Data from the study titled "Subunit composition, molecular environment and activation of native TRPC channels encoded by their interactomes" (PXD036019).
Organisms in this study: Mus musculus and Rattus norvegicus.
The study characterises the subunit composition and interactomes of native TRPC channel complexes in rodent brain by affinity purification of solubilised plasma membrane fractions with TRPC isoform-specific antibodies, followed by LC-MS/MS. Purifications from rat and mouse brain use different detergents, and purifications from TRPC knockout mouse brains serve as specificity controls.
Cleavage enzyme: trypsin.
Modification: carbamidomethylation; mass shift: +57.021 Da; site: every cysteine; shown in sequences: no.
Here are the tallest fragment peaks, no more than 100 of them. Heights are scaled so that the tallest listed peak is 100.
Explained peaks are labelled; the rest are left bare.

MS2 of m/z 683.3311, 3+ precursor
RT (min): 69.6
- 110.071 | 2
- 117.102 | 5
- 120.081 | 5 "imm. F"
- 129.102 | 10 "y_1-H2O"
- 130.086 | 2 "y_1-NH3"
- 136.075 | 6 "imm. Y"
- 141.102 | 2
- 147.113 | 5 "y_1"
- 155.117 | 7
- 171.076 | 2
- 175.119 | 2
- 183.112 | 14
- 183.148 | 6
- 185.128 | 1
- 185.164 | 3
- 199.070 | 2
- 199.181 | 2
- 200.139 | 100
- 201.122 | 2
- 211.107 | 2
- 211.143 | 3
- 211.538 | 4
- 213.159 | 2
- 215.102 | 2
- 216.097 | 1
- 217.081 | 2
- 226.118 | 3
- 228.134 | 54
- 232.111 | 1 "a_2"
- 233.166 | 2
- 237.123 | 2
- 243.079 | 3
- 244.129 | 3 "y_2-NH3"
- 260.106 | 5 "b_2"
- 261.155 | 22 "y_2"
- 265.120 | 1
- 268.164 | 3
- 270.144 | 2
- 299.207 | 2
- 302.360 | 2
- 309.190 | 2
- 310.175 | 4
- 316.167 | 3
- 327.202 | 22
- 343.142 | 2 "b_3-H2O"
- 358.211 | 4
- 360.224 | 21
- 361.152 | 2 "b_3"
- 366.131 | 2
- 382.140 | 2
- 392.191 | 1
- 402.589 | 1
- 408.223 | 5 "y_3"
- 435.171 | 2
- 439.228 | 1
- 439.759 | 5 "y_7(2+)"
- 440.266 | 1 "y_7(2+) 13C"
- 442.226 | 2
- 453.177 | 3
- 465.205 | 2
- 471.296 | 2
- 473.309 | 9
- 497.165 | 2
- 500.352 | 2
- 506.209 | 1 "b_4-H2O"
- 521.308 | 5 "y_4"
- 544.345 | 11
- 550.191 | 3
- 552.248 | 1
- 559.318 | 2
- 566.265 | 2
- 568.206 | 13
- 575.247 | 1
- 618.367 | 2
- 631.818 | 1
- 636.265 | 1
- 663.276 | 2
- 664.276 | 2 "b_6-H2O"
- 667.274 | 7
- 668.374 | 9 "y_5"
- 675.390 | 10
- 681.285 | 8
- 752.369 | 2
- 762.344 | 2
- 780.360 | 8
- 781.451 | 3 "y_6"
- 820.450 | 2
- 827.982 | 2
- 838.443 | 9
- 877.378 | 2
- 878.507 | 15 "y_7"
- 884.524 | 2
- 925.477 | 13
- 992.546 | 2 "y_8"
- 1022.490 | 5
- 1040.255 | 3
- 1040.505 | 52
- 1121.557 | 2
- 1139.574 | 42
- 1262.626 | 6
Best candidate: VCTYSAGTDTNPIFLFNK
Certainty: near certain, 99%
PTMs: only the fixed ones; Elemental formula: C92H138N22O29S; Mass error: -0.3 ppm; Bonds covered: 10 of 17; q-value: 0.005; Order not shown by the fragments: V1-C2, Y4-T10
Apparently also in the isolation window: NLVDSYMAIVNK/2 at m/z 683.85, with 228.13 b_2 | 327.20 b_3 | 360.22 y_3 | 442.23 b_4 | 473.31 y_4 | 544.35 y_5 | 675.39 y_6 | 838.44 y_7 | 925.48 y_8 | 1040.51 y_9 | 1139.57 y_10